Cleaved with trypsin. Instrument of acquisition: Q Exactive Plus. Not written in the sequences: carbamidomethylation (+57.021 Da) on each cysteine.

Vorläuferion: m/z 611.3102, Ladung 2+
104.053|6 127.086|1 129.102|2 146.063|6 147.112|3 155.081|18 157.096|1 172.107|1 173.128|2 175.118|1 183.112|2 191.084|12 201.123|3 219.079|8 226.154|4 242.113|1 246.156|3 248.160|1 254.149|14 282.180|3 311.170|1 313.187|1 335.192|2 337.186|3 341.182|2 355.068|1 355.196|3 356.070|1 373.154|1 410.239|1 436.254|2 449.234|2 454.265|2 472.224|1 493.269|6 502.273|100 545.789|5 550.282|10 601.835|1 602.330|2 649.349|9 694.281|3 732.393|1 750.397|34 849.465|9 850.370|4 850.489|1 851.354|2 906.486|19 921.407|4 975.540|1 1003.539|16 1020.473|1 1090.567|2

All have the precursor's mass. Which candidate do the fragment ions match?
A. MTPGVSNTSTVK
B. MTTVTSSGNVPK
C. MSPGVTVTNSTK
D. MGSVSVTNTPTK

Final answer: C, MSPGVTVTNSTK. How many b and y ions match? 4 for A, 3 for B, 16 for C and 4 for D.

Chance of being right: 0.99
Fragment matches:
mz,ion
104.053,immonium M
127.086,internal PG-CO
129.102,y1-H2O
147.112,y1
155.081,internal PG
157.096,internal GV
173.128,internal VT-CO
183.112,internal VT-H2O
191.084,a2
201.123,internal VT
219.079,b2
242.113,internal SPG
248.160,y2
254.149,internal PGV
335.192,y3
341.182,internal SPGV
355.196,internal PGVT
373.154,b4
449.234,y4
454.265,internal PGVTV
472.224,b5
493.269,y10-H2O++
502.273,y10++
545.789,y11++
550.282,y5
649.349,y6
732.393,y7-H2O
750.397,y7
849.465,y8
906.486,y9
1003.539,y10
1090.567,y11